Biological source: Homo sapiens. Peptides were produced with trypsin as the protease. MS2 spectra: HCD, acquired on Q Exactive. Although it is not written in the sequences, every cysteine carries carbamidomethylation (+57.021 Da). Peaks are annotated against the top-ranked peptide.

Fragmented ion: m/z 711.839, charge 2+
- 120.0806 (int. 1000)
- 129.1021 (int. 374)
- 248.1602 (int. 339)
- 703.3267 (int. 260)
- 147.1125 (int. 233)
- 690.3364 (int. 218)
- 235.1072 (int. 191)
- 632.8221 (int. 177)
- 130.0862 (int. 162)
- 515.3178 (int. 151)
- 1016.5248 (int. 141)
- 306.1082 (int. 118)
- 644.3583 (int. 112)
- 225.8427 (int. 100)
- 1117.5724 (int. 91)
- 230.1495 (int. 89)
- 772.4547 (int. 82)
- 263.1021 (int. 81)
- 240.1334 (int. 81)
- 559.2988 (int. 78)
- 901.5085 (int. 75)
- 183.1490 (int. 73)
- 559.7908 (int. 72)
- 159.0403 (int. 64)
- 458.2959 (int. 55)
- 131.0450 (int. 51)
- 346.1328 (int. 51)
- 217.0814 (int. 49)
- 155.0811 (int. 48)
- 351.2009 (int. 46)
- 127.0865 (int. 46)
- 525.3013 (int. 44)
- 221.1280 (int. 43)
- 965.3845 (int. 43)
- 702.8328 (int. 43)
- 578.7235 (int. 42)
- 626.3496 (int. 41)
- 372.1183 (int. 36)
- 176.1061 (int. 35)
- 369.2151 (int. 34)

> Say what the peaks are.
147.11: y(1), 248.16: y(2), 458.30: y(4), 515.32: y(5), 644.36: y(6), 772.45: y(7), 1016.52: y(9), 1117.57: y(10), 632.82: y(11)²⁺, 159.04: b(1), 306.11: b(2), 965.38: b(8), 129.10: y(1)-H2O, 130.09: y(1)-NH3, 230.15: y(2)-H2O, 626.35: y(6)-H2O, 131.05: a(1), 702.83: precursor-H2O²⁺, 703.33: precursor-NH3²⁺, 127.09: int(GP-CO), 155.08: int(GP), 217.08: int(TD), 369.22: int(GPIT), 120.08: Imm-F

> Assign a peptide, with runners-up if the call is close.
#1 (carb)-DFTDEKEGPITK | 90%

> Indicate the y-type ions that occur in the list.
y1, y2, y4, y5, y6, y7, y9, y10 and y11.